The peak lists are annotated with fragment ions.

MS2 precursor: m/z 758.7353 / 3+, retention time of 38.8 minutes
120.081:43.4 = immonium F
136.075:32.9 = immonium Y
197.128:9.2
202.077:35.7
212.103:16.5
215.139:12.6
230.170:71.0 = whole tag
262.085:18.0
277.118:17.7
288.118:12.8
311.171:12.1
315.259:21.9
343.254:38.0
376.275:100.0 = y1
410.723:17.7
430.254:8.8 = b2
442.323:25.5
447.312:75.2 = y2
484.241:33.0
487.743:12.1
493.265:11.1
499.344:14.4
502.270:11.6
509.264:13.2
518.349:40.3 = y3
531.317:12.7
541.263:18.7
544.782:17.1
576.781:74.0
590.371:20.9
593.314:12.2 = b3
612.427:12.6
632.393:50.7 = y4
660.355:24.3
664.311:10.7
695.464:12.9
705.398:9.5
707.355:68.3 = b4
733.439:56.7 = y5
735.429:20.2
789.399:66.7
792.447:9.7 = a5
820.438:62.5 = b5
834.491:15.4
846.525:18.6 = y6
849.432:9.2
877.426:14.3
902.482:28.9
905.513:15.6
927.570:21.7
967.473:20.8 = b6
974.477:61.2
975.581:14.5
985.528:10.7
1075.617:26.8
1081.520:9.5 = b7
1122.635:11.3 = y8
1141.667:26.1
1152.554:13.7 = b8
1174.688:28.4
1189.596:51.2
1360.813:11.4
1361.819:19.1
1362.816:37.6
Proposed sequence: (tmt)-AEYNLM(ox)NAFELTNAAK(tmt)
Estimated probability: 99%
Formula: C95[13C]8H162N22[15N]2O31S; Monoisotopic mass: 2273.1768 Da; Explained intensity: 41%; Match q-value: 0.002; Measured neutral mass: 2273.184 Da; Residues whose order the peaks leave open: A1-E2, F9-E10

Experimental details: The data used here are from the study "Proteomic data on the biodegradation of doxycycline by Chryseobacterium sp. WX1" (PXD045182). Taxon: Chryseobacterium sp. P567. Recorded for this sample: strain: WX1; material: cells; time: 24 h; medium: doxycycline degradation medium. The digesting enzyme was trypsin. The fragmentation method was HCD, and the measurements were made on Orbitrap Exploris 480.